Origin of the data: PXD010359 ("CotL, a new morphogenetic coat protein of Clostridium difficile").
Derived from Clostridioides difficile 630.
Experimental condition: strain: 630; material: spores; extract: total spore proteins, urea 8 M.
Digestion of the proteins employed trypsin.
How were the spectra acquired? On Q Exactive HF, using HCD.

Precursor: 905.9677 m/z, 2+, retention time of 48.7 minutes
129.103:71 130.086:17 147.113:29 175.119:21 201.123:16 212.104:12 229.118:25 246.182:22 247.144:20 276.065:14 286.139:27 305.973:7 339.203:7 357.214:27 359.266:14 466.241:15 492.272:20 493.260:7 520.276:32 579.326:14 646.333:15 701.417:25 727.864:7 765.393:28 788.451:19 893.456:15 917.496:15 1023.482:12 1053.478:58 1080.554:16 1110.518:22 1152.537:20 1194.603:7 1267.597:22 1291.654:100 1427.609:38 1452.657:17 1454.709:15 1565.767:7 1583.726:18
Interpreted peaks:
147.113	y1 +K
246.182	y2 +V
359.266	y3 +L
701.417	y7
788.451	y8 +S
917.496	y9 +E
1080.554	y10 +Y
1194.603	y11 +N
1291.654	y12 +P
646.333	y12²⁺
1454.709	y13 +Y
727.864	y13²⁺
357.214	b3 +KVE
520.276	b4 +Y
1023.482	b8
1110.518	b9 +S
1452.657	b13
1565.767	b14 +L
129.103	y1-H2O
130.086	y1-NH3
339.203	b3-H2O
212.104	internal PN
Top hit: KVEYPNYESPSSALVK (confidence 0.99)
Theoretical neutral mass: 1809.9149 Da; Precursor error: +3.3 ppm; Bonds covered: 10 of 15; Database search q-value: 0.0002; From protein: Thymidylate kinase (tmk, Q181E7); Position in protein: 37-52; Measured neutral mass: 1809.921 Da
Probable second peptide in the scan: VEGVC(+57.02)DVC(+57.02)QGELYQR (2+, m/z 906.40): y1 175.119, b2 229.118, b3 286.139, y3 466.241, y4 579.326, y6 765.393, y8 1053.478, y11 1427.609